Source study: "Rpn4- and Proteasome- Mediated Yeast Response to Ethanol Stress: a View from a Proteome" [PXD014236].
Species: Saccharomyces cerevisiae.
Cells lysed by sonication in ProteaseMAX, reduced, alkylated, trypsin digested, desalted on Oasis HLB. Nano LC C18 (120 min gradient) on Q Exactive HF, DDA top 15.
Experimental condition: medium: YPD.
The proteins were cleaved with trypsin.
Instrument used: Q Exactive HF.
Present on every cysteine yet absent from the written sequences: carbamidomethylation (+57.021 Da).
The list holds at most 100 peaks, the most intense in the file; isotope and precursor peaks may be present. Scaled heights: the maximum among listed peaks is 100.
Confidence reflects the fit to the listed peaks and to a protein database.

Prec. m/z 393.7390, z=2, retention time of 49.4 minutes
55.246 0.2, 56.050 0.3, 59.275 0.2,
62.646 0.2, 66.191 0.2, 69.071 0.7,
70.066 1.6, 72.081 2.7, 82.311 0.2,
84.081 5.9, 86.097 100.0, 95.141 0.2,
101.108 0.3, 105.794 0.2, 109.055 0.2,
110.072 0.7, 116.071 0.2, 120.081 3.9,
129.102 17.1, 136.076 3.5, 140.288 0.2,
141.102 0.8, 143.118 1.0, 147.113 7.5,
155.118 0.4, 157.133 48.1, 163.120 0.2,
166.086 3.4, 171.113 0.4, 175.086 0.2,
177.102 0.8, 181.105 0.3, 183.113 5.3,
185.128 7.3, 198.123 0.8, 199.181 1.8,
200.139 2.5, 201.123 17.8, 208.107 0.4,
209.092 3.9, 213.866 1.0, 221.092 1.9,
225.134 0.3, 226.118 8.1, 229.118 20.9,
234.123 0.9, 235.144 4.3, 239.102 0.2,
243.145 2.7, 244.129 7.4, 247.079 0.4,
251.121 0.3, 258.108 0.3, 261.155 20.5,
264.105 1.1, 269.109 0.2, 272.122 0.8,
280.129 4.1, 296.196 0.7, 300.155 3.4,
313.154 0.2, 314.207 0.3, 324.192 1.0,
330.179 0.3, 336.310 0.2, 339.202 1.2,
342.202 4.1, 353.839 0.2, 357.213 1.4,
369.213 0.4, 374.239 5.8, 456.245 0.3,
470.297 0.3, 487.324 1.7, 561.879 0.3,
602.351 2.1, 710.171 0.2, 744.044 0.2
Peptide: ALDLLNK
Confidence: high, 99%
Mods: none
Elemental formula: C35H63N9O11
Calculated mass: 785.4647 Da
Error: -1.6 ppm
Cleavages seen: 5 of 6
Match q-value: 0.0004
Protein's organism: Saccharomyces cerevisiae
Measured neutral mass: 785.463 Da
Stretches of unproven order: A1-L2
Identified fragments: 84.081: imm. K-NH3; 86.097: imm. L/I; 101.108: imm. K; 129.102: y1-H2O; 147.113: y1; 157.133: a2; 185.128: b2; 201.123: internal-LD-CO; 229.118: internal-LD; 243.145: y2-H2O; 244.129: y2-NH3; 261.155: y2; 300.155: b3; 342.202: internal-LDL; 357.213: y3-NH3; 374.239: y3; 456.245: internal-DLLN; 470.297: y4-NH3; 487.324: y4; 602.351: y5